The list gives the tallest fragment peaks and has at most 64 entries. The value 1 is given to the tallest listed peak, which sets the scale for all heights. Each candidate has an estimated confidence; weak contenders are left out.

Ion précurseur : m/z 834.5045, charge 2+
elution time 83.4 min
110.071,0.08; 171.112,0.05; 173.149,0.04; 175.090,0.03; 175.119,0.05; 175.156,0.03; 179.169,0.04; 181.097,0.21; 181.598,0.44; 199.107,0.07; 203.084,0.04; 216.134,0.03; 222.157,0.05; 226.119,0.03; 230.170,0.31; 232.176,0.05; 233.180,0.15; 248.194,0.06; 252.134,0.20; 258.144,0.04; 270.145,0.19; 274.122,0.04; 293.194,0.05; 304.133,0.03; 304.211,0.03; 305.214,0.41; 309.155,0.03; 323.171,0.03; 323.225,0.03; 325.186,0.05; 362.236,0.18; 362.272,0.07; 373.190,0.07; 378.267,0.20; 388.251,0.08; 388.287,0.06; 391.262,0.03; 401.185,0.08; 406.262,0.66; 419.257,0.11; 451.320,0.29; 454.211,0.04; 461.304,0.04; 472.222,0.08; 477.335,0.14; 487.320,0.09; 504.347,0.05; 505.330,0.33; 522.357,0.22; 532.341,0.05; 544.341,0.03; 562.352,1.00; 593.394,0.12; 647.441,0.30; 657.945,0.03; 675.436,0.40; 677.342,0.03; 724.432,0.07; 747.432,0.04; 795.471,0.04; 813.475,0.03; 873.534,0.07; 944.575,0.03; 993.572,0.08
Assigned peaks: 451.320 = y1 +K[+304.2071], 522.357 = y2 +A, 593.394 = y3 +A, 724.432 = y4 +M, 795.471 = y5 +A, 993.572 = y7 +PT, 406.262 = b1 +[+304.2071]-T, 505.330 = b2 +V, 562.352 = b3 +G, 675.436 = b4 +L, 873.534 = b6 +PT, 944.575 = b7 +A, 504.347 = y2-H2O, 487.320 = b2-H2O, 544.341 = b3-H2O, 378.267 = a1, 477.335 = a2, 647.441 = a4, 171.112 = internal GL, 175.090 = internal AM-CO, 181.097 = internal PT-H2O, 199.107 = internal PT, 203.084 = internal AM, 252.134 = internal PTA-H2O, 270.145 = internal PTA, 274.122 = internal AMA, 304.133 = internal TAM, 401.185 = internal PTAM, 472.222 = internal PTAMA, 305.214 = tag ion
Putative peptide: [+304.2071]-TVGLPTAMAAK[+304.2071]
Estimated confidence: confident, 99%
Molecular formula: C62[13C]14H132N14[15N]4O20S; Calculated monoisotopic mass: 1666.9937 Da; Intensity explained: 69%; From protein: Alpha-aminoadipic semialdehyde synthase, mitochondrial (Aass, Q99K67); Taxon: Mus musculus; Residues whose order the peaks leave open: P5-T6

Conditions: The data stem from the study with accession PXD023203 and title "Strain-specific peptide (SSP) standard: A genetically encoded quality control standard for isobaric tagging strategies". Taxonomy: Mus musculus. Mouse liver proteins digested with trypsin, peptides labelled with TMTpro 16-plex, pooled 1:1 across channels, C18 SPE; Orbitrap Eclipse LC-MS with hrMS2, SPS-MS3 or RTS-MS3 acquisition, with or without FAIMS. Digestion protease: trypsin. The fragmentation method was HCD, and the measurements were made on Orbitrap Eclipse.